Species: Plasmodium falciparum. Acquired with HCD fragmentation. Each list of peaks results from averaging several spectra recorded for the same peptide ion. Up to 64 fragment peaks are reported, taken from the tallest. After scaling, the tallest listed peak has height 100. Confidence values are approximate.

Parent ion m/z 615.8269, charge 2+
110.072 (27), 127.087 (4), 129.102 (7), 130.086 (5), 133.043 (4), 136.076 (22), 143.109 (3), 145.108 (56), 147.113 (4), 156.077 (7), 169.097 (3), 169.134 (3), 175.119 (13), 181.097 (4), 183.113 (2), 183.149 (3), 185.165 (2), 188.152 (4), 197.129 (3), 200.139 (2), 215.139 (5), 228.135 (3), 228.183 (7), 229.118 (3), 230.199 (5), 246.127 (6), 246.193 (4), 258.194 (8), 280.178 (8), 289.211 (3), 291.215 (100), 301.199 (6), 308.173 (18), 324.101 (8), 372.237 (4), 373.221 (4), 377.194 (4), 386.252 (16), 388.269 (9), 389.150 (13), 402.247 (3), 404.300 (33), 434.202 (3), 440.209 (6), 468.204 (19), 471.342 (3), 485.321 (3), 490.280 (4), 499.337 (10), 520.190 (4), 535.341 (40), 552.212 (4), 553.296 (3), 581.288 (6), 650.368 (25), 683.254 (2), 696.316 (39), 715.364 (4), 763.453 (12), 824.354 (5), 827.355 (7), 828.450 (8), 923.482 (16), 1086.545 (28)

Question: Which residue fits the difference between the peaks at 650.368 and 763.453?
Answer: gap=113.085; residue=leucine or isoleucine (L/I); residue mass=113.084

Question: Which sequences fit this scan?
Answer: [iTRAQ4plex]-YC[Carbamidomethyl]IDMIK[iTRAQ4plex]
P(correct): 0.99

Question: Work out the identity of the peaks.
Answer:
| m/z | ion |
|---|---|
| 133.043 | imm. C(cam) |
| 136.076 | imm. Y |
| 145.108 | whole tag |
| 229.118 | int(ID) |
| 280.178 | a1 |
| 291.215 | y1 |
| 308.173 | b1 |
| 373.221 | y5-H2O 2+ |
| 389.150 | int(C[Carbamidomethyl]ID) |
| 404.300 | y2 |
| 440.209 | a2 |
| 468.204 | b2 |
| 520.190 | int(C[Carbamidomethyl]IDM) |
| 535.341 | y3 |
| 553.296 | a3 |
| 581.288 | b3 |
| 650.368 | y4 |
| 696.316 | b4 |
| 763.453 | y5 |
| 827.355 | b5 |
| 923.482 | y6 |

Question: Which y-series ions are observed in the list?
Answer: y1, y2, y3, y4, y5 and y6.

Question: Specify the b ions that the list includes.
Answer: b1, b2, b3, b4 and b5.

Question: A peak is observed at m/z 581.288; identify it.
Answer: The ion at m/z 581.288 is b3, corresponding to the first 3 residues (YCI), charge 1+.